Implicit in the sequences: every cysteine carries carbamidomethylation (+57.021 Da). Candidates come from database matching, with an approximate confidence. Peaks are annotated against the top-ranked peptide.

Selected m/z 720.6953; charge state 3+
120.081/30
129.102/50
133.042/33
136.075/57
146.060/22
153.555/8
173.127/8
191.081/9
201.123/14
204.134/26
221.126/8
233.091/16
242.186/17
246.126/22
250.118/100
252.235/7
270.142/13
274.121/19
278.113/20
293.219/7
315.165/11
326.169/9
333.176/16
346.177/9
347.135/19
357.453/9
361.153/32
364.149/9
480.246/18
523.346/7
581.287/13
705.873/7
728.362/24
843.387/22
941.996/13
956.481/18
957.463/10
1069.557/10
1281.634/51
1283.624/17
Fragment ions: {"204.134": "y2 +GK", "333.176": "y3 +E", "480.246": "y4 +F", "581.287": "y5 +T", "728.362": "y6 +F", "843.387": "y7 +D", "956.481": "y8 +L", "1069.557": "y9 +L", "1281.634": "y11 +PD", "278.113": "b2 +NY", "129.102": "y1-H2O", "315.165": "y3-H2O", "347.135": "b3-H2O", "250.118": "a2", "173.127": "int(SL-CO)", "201.123": "int(SL)", "242.186": "int(LK)", "246.126": "int(LC-CO)", "274.121": "int(LC)", "326.169": "int(PDL)", "361.153": "int(SLC)", "364.149": "int(DFT)", "120.081": "F immonium", "133.042": "C(cam) immonium", "136.075": "Y immonium"}
Rank 1: NYSLCLKPDLLDFTFEGK - 99%
Molecular formula: C99H150N22O30S | Monoisotopic mass: 2159.0609 Da | Bonds covered: 10 of 17 | From protein: Puromycin-sensitive aminopeptidase (NPEPPS, P55786) | Protein positions: 62-79 | Protein's organism: Homo sapiens | Observed mass: 2159.064 Da | Cleavage: one end was not made by the enzyme | Residues whose order the peaks leave open: N1-Y2, S3-K7, P8-D9, G17-K18

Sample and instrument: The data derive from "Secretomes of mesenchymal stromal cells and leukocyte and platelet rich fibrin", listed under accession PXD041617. Sample origin: Homo sapiens. Sample details: material: L-PRF conditioned medium; extract: conditioned medium, 3 kDa ultrafiltration. Digested with trypsin. The instrument in this experiment was LTQ Orbitrap Elite; ions were fragmented by HCD.